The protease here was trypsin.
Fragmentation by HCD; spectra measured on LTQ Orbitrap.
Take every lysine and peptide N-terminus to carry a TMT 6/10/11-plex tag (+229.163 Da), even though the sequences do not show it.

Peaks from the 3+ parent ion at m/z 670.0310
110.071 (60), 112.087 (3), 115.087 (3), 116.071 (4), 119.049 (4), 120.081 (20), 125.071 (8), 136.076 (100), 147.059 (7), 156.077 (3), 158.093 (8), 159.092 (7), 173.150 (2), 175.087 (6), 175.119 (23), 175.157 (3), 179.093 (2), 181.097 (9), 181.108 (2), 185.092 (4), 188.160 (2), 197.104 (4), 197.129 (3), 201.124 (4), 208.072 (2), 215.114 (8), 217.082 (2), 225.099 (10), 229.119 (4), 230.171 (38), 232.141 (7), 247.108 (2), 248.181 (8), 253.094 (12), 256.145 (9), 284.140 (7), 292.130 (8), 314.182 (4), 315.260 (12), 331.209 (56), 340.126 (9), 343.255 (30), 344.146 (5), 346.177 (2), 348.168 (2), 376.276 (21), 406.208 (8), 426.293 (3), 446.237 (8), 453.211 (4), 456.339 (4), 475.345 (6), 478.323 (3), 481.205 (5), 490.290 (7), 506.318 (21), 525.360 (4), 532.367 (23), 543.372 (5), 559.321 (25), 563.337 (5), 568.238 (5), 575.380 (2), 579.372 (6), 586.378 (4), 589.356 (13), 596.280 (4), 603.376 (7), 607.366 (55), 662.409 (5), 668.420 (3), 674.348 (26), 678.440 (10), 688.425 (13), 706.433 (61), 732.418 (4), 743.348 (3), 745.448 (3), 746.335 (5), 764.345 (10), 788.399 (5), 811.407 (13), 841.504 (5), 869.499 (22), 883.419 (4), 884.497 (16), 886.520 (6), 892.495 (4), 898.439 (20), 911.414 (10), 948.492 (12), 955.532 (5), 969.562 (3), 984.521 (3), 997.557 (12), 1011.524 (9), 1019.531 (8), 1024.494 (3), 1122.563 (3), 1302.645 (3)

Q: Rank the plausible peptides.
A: IYTVYQLSHDIDVGR - high, 99%

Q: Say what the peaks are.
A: 175.12 is y1, 232.14 is y2, 331.21 is y3, 446.24 is y4, 559.32 is y5, 674.35 is y6, 811.41 is y7, 406.21 is y7++, 898.44 is y8, 1011.52 is y9, 1302.65 is y11, 343.26 is b1, 506.32 is b2, 607.37 is b3, 706.43 is b4, 869.50 is b5, 997.56 is b6, 158.09 is y1-NH3, 215.11 is y2-NH3, 314.18 is y3-NH3, 1122.56 is y10-NH3, 589.36 is b3-H2O, 688.43 is b4-H2O, 315.26 is a1, 478.32 is a2, 579.37 is a3, 678.44 is a4, 841.50 is a5, 969.56 is a6, 197.10 is internal SH-CO, 201.12 is internal TV, 225.10 is internal SH, 229.12 is internal DI, 253.09 is internal HD, 292.13 is internal YQ, 340.13 is internal SHD, 344.15 is internal DID, 453.21 is internal LSHD, 481.21 is internal HDID, 110.07 is H immonium, 112.09 is R-NH3 immonium, 136.08 is Y immonium, 230.17 is whole tag